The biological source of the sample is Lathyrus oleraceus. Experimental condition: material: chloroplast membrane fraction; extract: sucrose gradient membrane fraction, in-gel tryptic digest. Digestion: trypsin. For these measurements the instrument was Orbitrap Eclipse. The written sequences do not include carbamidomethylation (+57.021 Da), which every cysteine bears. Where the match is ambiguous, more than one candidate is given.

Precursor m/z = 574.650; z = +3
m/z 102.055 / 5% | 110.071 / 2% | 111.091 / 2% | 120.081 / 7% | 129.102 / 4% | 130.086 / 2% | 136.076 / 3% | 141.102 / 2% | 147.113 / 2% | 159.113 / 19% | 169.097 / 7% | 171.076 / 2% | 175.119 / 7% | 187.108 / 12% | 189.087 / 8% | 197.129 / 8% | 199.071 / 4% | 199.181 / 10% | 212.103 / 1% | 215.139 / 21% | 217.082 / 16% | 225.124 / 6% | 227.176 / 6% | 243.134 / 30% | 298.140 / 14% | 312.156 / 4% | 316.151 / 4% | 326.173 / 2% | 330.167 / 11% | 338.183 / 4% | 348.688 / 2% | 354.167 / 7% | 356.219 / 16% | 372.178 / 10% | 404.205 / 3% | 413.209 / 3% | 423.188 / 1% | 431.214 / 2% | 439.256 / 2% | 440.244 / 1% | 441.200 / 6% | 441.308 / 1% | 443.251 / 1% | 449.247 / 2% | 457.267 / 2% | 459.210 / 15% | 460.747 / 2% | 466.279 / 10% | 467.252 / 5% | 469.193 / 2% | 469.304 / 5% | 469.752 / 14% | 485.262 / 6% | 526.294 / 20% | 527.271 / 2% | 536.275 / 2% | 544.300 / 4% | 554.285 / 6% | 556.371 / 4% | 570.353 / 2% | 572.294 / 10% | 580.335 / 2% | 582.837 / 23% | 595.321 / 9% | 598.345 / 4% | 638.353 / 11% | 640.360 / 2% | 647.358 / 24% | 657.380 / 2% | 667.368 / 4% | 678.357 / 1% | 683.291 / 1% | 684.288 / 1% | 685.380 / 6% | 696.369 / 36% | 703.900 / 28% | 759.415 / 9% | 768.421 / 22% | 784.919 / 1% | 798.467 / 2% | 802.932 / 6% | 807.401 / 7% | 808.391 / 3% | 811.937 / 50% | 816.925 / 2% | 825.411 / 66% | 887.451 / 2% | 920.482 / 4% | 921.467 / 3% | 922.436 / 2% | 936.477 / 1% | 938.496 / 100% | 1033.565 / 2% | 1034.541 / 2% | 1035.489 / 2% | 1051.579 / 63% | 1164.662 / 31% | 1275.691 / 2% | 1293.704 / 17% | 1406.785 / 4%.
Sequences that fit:
1) VSELELLLETEKYR (0.99)
Molecular formula: C77H128N18O26 | Calculated monoisotopic mass: 1720.9247 Da | Explained intensity: 87% | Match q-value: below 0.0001 | Taxon: Pisum sativum | Measured neutral mass: 1720.928 Da
Peak assignments:
175.119,y1
338.183,y2
466.279,y3
595.321,y4
696.369,y5
348.688,y5^2
825.411,y6
413.209,y6^2
938.496,y7
469.752,y7^2
1051.579,y8
526.294,y8^2
1164.662,y9
582.837,y9^2
1293.704,y10
647.358,y10^2
1406.785,y11
703.900,y11^2
768.421,y12^2
811.937,y13^2
187.108,b2
316.151,b3
449.247,y3-17
678.357,y5-18
807.401,y6-18
808.391,y6-17
404.205,y6-18^2
920.482,y7-18
921.467,y7-17
460.747,y7-18^2
1033.565,y8-18
1275.691,y10-18
638.353,y10-18^2
759.415,y12-18^2
802.932,y13-18^2
169.097,b2-18
298.140,b3-18
159.113,a2
189.087,int(SE-28)
199.071,int(SE-18)
199.181,int(LL-28)
215.139,int(EL-28)
217.082,int(SE)
225.124,int(EL-18)
227.176,int(LL)
243.134,int(EL)
312.156,int(SEL-18)
330.167,int(SEL)
354.167,int(ELE-18)
356.219,int(LEL)
372.178,int(ELE)
457.267,int(LLET)
459.210,int(SELE)
469.304,int(LELL)
485.262,int(ELEL)
102.055,imm E
136.076,imm Y